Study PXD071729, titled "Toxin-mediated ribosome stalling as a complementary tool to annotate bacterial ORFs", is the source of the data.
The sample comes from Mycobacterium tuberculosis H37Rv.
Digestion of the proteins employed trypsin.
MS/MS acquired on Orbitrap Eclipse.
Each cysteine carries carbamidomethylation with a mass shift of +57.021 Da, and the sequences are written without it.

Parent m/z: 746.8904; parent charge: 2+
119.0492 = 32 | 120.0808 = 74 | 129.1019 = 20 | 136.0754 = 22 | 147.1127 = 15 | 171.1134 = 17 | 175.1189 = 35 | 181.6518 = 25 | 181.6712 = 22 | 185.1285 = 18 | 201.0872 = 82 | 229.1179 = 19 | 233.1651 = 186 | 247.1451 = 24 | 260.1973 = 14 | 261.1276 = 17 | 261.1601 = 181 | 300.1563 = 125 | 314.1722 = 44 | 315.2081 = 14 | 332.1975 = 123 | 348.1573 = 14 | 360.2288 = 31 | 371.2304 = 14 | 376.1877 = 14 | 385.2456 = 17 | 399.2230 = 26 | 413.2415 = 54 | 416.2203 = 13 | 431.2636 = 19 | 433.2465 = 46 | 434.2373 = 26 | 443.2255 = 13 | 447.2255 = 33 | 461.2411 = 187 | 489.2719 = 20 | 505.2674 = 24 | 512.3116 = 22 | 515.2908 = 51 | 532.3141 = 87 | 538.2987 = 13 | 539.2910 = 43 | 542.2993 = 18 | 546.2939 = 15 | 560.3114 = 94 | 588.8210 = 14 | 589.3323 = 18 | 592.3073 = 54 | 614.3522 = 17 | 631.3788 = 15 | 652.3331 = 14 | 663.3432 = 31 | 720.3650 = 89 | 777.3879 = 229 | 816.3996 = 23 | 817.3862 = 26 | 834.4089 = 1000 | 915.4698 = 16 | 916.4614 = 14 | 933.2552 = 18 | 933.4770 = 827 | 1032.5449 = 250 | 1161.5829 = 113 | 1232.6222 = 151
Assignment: FLAEVVGGGASAATSR, probability 0.99
Mods: none; Formula: C64H105N19O22; Calculated monoisotopic mass: 1491.7682 Da; Precursor error: -1.3 ppm; Share of listed intensity explained: 86%; Bond coverage: 11 of 15; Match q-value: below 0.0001; Protein: UvrABC system protein A (uvrA, P9WQK7); Taxon: Mycobacterium tuberculosis; Neutral mass: 1491.766 Da; Order taken from the database: F1-L2, S11-A12, A13-S15
Peaks accounted for: 175.1189: y1+ | 434.2373: y4+ | 592.3073: y6+ | 663.3432: y7+ | 720.3650: y8+ | 777.3879: y9+ | 834.4089: y10+ | 933.4770: y11+ | 1032.5449: y12+ | 1161.5829: y13+ | 1232.6222: y14+ | 261.1601: b2+ | 332.1975: b3+ | 461.2411: b4+ | 560.3114: b5+ | 816.3996: y10-H2O+ | 817.3862: y10-NH3+ | 915.4698: y11-H2O+ | 443.2255: b4-H2O+ | 542.2993: b5-H2O+ | 233.1651: a2+ | 433.2465: a4+ | 532.3141: a5+ | 185.1285: LA internal | 201.0872: AE internal | 229.1179: EV internal | 300.1563: AEV internal | 314.1722: LAE internal | 399.2230: AEVV internal | 413.2415: LAEV internal | 120.0808: immonium F